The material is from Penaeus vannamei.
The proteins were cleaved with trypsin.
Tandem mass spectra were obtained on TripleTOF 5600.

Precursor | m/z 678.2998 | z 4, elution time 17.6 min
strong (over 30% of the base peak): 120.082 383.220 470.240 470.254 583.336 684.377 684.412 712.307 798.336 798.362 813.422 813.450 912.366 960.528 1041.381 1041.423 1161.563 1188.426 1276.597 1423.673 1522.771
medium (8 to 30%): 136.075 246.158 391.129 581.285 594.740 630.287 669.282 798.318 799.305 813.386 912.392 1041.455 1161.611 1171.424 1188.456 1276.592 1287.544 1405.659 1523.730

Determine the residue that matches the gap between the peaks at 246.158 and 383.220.
With a residue mass of 137.059, histidine (H) matches the gap of 137.062.

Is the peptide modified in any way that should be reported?
Reportable modification: yes; oxidation on M10.

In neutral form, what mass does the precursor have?
The m/z less the proton mass (1.00728), all multiplied by 4, is 2709.170 Da.

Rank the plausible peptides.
{"STDDHLENEM[+15.9949]VFDSNFETLSHAR": 0.99}

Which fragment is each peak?
y2	246.158
y3	383.220
y4	470.240
y5	583.336
y6	684.377
y7	813.422
y10	1161.563
y10^2	581.285
y11	1276.592
y12	1423.673
b6	669.282
b7	798.318
b8	912.366
b9	1041.423
b10	1188.456
y11-NH3^2	630.287
y12-H2O	1405.659
b10-NH3	1171.424
NEM[+15.9949] internal	391.129
Imm-F	120.082

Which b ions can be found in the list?
b6, b7, b8, b9 and b10.